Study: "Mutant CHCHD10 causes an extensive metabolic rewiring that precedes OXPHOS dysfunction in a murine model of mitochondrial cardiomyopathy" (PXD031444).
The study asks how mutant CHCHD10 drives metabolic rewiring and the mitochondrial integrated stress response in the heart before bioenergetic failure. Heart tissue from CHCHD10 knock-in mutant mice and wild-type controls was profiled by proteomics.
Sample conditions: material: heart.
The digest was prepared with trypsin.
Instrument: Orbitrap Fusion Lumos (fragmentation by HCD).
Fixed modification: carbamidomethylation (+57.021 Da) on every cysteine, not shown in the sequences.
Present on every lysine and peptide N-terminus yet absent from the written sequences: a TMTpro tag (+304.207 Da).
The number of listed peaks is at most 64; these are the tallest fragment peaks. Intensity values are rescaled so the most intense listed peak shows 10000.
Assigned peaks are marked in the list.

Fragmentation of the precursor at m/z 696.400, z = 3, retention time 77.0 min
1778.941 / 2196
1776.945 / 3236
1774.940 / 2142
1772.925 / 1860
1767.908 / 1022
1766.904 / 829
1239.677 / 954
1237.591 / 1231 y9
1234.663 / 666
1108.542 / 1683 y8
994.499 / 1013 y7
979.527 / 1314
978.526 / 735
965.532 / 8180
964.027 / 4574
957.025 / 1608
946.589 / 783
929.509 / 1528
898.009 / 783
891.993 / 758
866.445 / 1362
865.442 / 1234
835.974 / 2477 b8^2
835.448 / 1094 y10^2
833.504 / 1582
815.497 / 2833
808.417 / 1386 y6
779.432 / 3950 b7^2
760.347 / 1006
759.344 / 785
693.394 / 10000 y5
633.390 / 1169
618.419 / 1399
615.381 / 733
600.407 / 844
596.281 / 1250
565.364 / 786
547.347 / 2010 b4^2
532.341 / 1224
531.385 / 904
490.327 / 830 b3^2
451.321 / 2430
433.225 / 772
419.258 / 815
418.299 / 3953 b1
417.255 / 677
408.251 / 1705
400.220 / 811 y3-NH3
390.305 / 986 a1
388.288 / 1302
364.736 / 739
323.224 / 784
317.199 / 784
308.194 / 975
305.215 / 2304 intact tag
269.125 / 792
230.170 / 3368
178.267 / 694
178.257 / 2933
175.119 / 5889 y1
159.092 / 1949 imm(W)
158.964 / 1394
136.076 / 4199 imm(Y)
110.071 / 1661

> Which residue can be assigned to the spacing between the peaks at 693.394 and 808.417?
Observed difference: 115.023. Matching residue: aspartate (D). Residue mass: 115.027.

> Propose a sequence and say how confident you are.
LKENWDYLLER
Confidence: 99%

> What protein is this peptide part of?
Spectrin alpha chain, erythrocytic 1 (Spta1, P08032), residues 1583 to 1593.

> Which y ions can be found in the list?
y1, y5, y6, y7, y8, y9 and y10.

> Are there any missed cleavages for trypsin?
1, C-terminal to K2.

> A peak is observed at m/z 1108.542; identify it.
That peak, m/z 1108.542, is y8: the last 8 residues (NWDYLLER), charge 1+.